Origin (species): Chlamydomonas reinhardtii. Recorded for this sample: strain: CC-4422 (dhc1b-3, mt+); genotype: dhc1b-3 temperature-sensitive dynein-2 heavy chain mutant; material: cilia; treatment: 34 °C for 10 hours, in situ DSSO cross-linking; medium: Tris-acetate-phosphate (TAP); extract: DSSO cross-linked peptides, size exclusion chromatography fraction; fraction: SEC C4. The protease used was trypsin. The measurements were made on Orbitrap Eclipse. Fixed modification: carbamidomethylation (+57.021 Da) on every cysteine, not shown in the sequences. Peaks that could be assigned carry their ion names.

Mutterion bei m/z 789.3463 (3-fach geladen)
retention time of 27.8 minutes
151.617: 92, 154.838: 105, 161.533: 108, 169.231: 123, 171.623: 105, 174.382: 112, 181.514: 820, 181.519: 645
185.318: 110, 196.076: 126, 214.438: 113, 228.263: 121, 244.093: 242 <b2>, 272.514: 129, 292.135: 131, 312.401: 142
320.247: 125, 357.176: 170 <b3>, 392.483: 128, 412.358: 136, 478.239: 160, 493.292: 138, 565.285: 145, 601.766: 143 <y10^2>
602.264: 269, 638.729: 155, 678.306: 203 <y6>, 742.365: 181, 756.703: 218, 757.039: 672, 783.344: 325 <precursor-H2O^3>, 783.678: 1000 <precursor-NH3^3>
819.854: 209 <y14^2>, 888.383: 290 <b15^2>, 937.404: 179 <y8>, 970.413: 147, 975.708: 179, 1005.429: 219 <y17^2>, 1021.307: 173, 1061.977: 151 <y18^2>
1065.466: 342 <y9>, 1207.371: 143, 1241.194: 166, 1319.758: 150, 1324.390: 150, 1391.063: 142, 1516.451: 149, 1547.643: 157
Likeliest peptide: ENIAYHMAYAHQCVSEASER
Confidence in the match: 0.90
Competing matches: none in contention
Modifications: only the fixed ones; Calculated monoisotopic mass: 2365.0216 Da; Error: -1.9 ppm; Bond coverage: 8 of 19; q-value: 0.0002; Neutral mass: 2365.017 Da